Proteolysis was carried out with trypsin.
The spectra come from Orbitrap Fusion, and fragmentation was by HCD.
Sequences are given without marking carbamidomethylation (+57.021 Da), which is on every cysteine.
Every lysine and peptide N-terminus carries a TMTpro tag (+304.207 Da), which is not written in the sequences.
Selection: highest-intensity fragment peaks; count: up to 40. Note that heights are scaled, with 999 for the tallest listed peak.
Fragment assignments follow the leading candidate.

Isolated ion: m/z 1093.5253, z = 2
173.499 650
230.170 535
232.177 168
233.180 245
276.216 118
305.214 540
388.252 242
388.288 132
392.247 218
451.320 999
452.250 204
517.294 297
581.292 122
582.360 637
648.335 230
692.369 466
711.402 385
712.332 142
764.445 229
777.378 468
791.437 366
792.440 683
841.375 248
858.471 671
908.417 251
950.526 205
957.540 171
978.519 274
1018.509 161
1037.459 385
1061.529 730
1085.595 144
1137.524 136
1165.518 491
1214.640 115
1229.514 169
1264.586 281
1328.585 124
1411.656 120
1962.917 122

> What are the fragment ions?
305.214 cleaved tag
451.320 y1
452.250 b1
517.294 b2-CH4SO
581.292 b2
582.360 y2
648.335 b3-CH4SO
711.402 y3
712.332 b3
777.378 b4-CH4SO
841.375 b4
858.471 y4
908.417 b5-CH4SO
957.540 y5
1037.459 b6-CH4SO
1061.529 precursor-CH4SO^2
1085.595 y6
1165.518 b7-CH4SO
1214.640 y7
1229.514 b7
1264.586 b8-CH4SO
1328.585 b8
1411.656 b9-CH4SO

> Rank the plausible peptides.
1) M(ox)EMEMEQVFEMK	99%

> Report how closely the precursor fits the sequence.
That is an error of -2.9 ppm, since the calculated m/z is 1093.5285.